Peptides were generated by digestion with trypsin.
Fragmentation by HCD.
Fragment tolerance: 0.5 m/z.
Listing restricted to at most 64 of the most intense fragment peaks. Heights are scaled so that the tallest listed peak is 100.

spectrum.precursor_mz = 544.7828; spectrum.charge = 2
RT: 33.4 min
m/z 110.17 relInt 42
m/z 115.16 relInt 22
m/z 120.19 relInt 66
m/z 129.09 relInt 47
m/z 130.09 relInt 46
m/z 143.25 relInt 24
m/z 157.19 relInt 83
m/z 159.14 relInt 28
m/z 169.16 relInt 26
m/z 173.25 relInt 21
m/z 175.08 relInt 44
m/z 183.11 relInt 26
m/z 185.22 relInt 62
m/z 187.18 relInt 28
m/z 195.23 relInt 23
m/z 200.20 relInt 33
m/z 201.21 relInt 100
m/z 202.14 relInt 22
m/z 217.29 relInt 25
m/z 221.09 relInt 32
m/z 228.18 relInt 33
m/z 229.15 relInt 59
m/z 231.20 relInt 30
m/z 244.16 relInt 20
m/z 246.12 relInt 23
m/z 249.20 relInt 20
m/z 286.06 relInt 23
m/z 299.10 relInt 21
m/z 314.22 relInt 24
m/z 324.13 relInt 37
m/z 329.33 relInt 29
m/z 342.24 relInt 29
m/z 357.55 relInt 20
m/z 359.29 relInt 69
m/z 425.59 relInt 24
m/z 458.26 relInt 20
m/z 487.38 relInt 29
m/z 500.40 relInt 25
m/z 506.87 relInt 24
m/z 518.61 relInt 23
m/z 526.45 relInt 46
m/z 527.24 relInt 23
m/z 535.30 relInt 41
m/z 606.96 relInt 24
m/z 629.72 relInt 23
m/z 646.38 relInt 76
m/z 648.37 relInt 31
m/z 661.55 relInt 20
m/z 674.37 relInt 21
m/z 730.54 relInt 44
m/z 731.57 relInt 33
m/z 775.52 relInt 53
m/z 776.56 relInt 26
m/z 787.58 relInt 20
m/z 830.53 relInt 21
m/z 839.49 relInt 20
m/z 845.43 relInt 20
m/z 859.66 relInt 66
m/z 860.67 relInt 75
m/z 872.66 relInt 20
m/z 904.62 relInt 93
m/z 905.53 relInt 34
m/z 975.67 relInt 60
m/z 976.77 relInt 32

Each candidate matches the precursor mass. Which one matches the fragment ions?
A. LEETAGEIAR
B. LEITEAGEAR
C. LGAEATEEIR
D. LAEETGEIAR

Choose D, LAEETGEIAR. Compare the matched b and y ions: 5 for A, 3 for B, 4 for C and 11 for D.

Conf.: 99%
Ions assigned: 175.08 -> y1; 246.12 -> y2; 359.29 -> y3; 646.38 -> y6; 324.13 -> y6^2; 775.52 -> y7; 904.62 -> y8; 975.67 -> y9; 185.22 -> b2; 314.22 -> b3; 730.54 -> b7; 228.18 -> y2-18; 342.24 -> y3-17; 157.19 -> a2 or y1-18; 776.56 -> y7+i; 905.53 -> y8+i; 976.77 -> y9+i